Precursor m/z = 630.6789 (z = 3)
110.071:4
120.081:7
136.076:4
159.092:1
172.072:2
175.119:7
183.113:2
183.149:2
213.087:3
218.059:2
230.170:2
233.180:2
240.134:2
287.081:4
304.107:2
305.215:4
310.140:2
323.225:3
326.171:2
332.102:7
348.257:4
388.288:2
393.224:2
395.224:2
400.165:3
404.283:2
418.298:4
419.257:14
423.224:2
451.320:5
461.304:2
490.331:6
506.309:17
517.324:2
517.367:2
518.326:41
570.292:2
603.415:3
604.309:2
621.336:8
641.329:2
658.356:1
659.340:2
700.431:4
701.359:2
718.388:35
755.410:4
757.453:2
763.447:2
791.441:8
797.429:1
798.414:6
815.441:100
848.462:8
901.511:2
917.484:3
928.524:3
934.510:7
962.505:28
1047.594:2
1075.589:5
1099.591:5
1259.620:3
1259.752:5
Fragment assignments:
120.081	immonium F
172.072	int(GN)
175.119	y1
213.087	int(PD)
218.059	int(C[Carbamidomethyl]G)
305.215	tag ion
310.140	int(PPD)
326.171	int(PDL)
332.102	int(C[Carbamidomethyl]GN)
393.224	y3
419.257	b1
423.224	int(IPPD)
490.331	a2
506.309	y4
518.326	b2
570.292	int(PPDLF)
603.415	a3
604.309	y5-NH3
621.336	y5
641.329	int(PPDLFA)
701.359	y6-NH3
718.388	y6
763.447	a4
791.441	b4
797.429	y7-H2O
798.414	y7-NH3
815.441	y7
848.462	b5
928.524	y8
934.510	a6
962.505	b6
1047.594	a7
1075.589	b7
1099.591	y10
1259.620	y11
Candidates:
  [TMTpro]-NVLC[Carbamidomethyl]GNIPPDLFAR - very strong, 99%
Theoretical neutral mass: 1889.0154 Da; Share of listed intensity explained: 82%; Backbone bonds with an ion: 12 of 13; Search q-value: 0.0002; Species: Rattus norvegicus; Measured neutral mass: 1889.015 Da

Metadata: The sample under study is from Rattus norvegicus. The peptides result from digestion with trypsin. Recorded on Q Exactive HF.